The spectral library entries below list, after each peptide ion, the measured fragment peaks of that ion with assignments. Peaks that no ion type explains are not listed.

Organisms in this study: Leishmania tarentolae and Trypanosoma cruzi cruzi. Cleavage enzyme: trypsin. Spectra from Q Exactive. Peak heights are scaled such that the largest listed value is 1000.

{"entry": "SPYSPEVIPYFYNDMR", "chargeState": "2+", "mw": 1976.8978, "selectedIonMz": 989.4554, "ms2": [[136.076,506,"immonium Y"],[157.097,251,"a2"],[175.119,54,"y1"],[185.092,261,"b2"],[199.109,56,"PE-CO internal"],[227.103,214,"PE internal"],[233.129,87,"PY-CO internal"],[251.103,41,"YS internal"],[261.125,104,"PY internal"],[306.159,396,"y2"],[314.136,95,"SPE internal"],[326.171,312,"PEV internal"],[330.145,225,"b3-H2O"],[348.155,338,"b3"],[407.195,75,"a4"],[413.205,113,"SPEV internal"],[417.177,138,"b4-H2O"],[435.189,327,"b4"],[439.256,92,"PEVI internal"],[535.232,38,"y4"],[661.284,71,"b6"],[698.298,44,"y5"],[732.360,42,"a7"],[742.344,46,"b7-H2O"],[760.354,75,"b7"],[873.443,46,"b8"],[1105.480,1000,"y8"],[1218.558,237,"y9"],[1317.633,127,"y10"],[1446.681,69,"y11"],[1543.728,598,"y12"],[1793.820,56,"y14"]]}
Confidence: confident, 99%

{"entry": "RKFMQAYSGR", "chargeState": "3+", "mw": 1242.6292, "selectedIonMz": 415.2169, "ms2": [[101.071,216,"immonium Q"],[104.053,768,"immonium M"],[112.087,150,"immonium R-NH3"],[120.081,576,"immonium F"],[136.076,730,"immonium Y"],[158.092,173,"y1-NH3"],[175.119,398,"y1"],[215.114,101,"y2-NH3"],[232.141,165,"y2"],[285.204,84,"b2"],[302.144,140,"y3-NH3"],[319.172,926,"y3"],[404.277,85,"a3"],[432.273,124,"b3"],[482.236,1000,"y4"],[535.320,107,"a4"],[553.273,966,"y5"],[563.312,73,"b4"],[664.306,332,"y6-NH3"],[681.328,231,"y6"],[691.374,75,"b5"],[762.401,73,"b6"]]}
Confidence: confident, 99%